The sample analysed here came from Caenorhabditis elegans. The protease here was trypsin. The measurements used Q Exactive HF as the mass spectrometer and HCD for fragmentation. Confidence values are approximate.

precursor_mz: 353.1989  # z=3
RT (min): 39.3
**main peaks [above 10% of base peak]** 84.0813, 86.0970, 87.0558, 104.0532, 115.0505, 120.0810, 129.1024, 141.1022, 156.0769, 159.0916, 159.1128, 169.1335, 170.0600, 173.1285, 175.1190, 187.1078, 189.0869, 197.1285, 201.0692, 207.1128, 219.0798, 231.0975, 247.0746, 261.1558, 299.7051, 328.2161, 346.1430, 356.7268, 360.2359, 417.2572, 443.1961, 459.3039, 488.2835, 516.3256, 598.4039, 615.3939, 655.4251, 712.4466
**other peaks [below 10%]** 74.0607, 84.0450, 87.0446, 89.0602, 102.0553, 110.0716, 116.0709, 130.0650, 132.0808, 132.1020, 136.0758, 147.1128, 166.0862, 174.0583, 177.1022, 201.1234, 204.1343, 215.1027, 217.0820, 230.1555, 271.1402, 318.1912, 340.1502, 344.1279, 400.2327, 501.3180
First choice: MDVPVVK[GG]R (99%)
PTMs: a diglycine remnant of ubiquitin on K7 | Elemental formula: C45H80N14O13S | Theoretical neutral mass: 1056.5750 Da | Matched intensity: 37% | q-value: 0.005 | Precursor neutral mass: 1056.575 Da | Residues the ladder does not order: M1-D2
Annotation: 104.0532 (M immonium), 516.3256 (y3), 356.7268 (y5 2+), 247.0746 (b2), 417.2572 (y2), 175.1190 (y1), 712.4466 (y5), 615.3939 (y4), 346.1430 (b3), 443.1961 (b4), 219.0798 (a2), 400.2327 (y2-NH3)